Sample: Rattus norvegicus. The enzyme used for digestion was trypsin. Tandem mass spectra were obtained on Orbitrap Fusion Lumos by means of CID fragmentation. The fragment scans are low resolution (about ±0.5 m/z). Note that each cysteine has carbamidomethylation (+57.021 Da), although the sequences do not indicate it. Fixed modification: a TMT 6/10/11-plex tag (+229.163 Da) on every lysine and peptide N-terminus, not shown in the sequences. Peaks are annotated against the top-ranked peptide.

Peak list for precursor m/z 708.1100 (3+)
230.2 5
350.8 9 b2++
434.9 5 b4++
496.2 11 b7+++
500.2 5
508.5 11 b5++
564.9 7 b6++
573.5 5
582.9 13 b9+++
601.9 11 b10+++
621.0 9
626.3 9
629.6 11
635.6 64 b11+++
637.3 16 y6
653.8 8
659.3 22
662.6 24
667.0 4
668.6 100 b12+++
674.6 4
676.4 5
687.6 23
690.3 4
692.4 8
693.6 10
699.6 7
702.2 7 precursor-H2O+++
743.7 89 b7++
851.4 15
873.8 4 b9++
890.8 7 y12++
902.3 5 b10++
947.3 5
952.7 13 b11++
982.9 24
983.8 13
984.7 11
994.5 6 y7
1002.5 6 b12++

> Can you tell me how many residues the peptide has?
It contains 13 residues.

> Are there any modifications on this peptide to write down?
No modification to report.

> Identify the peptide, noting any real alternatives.
LKPAFIKPYGTVT (99%)

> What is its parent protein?
Trifunctional enzyme subunit beta, mitochondrial (Hadhb, Q60587), residues 293 to 305.

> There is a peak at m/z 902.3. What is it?
m/z: 902.3 | Ion: b10++ | Description: the first 10 residues (LKPAFIKPYG), charge 2+

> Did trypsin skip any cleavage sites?
Zero.

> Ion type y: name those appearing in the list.
y6, y7 and y12.